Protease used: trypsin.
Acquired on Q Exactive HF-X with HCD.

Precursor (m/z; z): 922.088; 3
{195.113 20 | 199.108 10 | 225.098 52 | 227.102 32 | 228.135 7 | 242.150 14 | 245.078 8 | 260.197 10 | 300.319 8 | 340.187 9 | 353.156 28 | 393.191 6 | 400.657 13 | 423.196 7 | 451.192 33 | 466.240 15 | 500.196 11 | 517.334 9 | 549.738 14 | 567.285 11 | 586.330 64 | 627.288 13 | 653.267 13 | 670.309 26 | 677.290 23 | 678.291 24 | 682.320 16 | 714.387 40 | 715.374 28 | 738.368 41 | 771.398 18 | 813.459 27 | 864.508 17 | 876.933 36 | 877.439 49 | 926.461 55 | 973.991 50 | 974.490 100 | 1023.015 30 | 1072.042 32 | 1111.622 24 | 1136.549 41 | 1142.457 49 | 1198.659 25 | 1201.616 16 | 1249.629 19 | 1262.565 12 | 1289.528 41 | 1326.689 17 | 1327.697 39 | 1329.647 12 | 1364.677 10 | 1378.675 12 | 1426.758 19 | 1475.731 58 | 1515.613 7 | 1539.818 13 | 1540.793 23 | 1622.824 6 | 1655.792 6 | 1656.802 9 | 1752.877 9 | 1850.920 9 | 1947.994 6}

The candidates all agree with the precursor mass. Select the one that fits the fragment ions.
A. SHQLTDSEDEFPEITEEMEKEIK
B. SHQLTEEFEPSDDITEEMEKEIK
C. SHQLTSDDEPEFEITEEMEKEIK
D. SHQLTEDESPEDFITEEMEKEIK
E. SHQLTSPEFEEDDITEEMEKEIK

Candidate A.

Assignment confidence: confident, 99%
Assigned peaks: 260.197 -> y2, 517.334 -> y4, 1136.549 -> y9, 1249.629 -> y10, 1378.675 -> y11, 1475.731 -> y12, 738.368 -> y12(2+), 225.098 -> b2, 353.156 -> b3, 466.240 -> b4, 567.285 -> b5, 682.320 -> b6, 1142.457 -> b10, 1289.528 -> b11, 1515.613 -> b13, 340.187 -> internal-PEI